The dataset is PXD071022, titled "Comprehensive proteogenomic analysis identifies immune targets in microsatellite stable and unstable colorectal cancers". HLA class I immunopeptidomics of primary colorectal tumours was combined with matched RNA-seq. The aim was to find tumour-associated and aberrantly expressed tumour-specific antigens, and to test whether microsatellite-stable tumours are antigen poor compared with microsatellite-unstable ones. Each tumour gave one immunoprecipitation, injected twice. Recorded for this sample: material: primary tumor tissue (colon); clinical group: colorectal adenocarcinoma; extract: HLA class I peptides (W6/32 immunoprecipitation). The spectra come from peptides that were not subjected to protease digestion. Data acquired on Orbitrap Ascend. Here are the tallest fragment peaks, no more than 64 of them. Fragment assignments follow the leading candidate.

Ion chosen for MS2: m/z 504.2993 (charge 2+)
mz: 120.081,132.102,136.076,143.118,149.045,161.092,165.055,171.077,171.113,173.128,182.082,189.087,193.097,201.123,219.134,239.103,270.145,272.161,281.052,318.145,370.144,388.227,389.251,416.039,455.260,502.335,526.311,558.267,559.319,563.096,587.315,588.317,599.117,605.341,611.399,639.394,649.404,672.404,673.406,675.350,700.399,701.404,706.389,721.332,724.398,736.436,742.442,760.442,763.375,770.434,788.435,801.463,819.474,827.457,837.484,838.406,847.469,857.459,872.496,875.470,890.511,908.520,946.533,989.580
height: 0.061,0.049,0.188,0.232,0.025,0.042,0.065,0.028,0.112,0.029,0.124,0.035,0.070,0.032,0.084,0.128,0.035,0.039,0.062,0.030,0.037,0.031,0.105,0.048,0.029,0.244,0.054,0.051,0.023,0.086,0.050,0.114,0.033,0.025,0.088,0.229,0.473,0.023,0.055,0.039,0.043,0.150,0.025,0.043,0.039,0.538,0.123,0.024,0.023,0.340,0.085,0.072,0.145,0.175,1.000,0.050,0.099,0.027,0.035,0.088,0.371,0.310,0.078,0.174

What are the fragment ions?
120.08  imm(F)
132.10  y1
143.12  a2
161.09  TS-CO internal
171.08  TS-H2O internal
171.11  b2
189.09  TS internal
272.16  b3
388.23  b7²⁺
389.25  y3
502.34  y4
649.40  y5
736.44  y6
819.47  y7-H2O
837.48  y7
890.51  y8-H2O
908.52  y8

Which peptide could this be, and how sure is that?
1. VATSFIRTI - very high, 99%
Probable second peptide in the scan: RQAIGLMGY [z=2] - y1 182.08, y2 239.10, y3 370.14, b5 526.31, b6 639.39, b7 770.43, b8 827.46